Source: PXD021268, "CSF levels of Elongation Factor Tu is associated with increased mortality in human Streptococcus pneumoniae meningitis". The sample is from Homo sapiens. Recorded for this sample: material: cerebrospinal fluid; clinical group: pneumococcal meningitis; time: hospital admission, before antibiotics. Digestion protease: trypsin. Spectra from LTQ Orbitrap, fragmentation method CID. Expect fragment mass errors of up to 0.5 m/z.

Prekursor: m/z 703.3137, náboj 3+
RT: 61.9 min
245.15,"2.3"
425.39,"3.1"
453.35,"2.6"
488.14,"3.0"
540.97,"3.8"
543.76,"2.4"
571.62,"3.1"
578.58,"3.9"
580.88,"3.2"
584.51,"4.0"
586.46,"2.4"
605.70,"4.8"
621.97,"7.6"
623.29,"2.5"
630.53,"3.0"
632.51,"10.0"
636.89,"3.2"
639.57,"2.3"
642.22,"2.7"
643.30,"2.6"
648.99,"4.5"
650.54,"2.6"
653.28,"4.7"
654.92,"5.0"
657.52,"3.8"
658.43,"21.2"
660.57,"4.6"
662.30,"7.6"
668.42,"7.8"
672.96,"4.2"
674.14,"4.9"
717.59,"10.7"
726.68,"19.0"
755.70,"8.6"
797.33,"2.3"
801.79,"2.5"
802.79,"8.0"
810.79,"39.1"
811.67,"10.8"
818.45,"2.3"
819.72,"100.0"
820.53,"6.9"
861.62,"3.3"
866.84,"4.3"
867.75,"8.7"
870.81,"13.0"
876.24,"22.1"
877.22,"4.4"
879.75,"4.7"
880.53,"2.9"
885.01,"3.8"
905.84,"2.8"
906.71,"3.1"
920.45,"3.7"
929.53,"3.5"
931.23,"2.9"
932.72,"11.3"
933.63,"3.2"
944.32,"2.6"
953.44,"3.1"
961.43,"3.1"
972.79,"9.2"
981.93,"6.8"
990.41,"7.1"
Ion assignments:
mz,ion
819.72,y13²⁺
810.79,b13²⁺
876.24,y14²⁺
726.68,y12²⁺
870.81,b14-H2O²⁺ or b14-NH3²⁺
932.72,y15²⁺
717.59,y12-H2O²⁺
972.79,b16-H2O²⁺ or b16-NH3²⁺
488.14,y4
245.15,b2
Best hit: EDLIWELLNQAQEHFGK plus a calcium ion in place of two protons (+37.947 Da), site not determined
Conf.: 0.90
From protein: Serotransferrin (TF, P02787); Residues: 279-295; Observed mass: 2106.919 Da